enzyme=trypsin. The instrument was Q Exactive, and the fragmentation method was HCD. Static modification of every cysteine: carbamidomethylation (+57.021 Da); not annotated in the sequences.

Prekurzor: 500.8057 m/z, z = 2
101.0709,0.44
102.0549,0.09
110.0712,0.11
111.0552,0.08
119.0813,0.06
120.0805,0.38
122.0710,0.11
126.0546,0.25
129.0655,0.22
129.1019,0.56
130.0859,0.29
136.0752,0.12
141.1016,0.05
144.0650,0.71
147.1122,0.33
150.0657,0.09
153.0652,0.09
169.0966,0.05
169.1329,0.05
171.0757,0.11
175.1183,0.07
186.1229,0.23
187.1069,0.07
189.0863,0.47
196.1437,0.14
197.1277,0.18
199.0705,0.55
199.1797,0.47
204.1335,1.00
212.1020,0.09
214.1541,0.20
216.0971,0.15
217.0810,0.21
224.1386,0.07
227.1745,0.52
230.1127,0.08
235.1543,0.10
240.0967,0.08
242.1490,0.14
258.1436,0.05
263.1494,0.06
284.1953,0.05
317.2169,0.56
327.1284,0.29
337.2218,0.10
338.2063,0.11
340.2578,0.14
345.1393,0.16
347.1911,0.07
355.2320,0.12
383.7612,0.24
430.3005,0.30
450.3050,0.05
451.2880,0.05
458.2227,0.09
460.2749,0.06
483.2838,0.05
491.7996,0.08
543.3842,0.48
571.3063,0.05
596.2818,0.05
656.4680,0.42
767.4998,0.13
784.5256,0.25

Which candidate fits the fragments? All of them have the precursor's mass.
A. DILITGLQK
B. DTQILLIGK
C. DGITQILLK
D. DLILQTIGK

Best fit: B
Count of matched b and y ions: 1 for A, 11 for B, 1 for C and 3 for D.

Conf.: almost certain, 99%
Annotated peaks: 147.11 y_1 +K | 204.13 y_2 +G | 317.22 y_3 +I | 430.30 y_4 +L | 543.38 y_5 +L | 656.47 y_6 +I | 784.53 y_7 +Q | 217.08 b_2 +DT | 345.14 b_3 +Q | 458.22 b_4 +I | 571.31 b_5 +L | 129.10 y_1-H2O | 130.09 y_1-NH3 | 186.12 y_2-H2O | 187.11 y_2-NH3 | 767.50 y_7-NH3 | 199.07 b_2-H2O | 327.13 b_3-H2O | 189.09 a_2 | 491.80 parent-H2O^2+ | 199.18 int. IL-CO | 212.10 int. TQ-H2O | 214.15 int. QI-CO | 227.17 int. IL | 230.11 int. TQ | 242.15 int. QI | 284.20 int. LIG | 340.26 int. ILL | 355.23 int. QIL | 101.07 Imm-Q